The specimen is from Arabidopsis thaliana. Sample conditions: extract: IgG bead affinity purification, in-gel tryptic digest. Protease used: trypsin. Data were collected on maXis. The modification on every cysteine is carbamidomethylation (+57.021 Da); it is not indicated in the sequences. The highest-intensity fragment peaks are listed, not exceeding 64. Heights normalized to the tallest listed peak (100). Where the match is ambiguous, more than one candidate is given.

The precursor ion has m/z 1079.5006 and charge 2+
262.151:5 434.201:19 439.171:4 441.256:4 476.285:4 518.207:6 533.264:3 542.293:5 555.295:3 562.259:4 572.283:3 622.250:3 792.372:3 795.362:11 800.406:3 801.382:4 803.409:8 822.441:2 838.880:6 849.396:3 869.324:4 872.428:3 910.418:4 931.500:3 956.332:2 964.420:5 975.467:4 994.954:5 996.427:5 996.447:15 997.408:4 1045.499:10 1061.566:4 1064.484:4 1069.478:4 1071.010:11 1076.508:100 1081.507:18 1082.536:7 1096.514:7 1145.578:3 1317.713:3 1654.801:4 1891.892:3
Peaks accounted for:
y2: 262.15
y4: 434.20
y5: 533.26
y7: 795.36
y9: 996.45
b8: 849.40
b9: 964.42
b10-H2O: 1045.50
Peptide: GILGYTDEDVVSNDFVGDSR, 90%
PTMs: none; Elemental formula: C92H140N24O36; Bond coverage: 7 of 19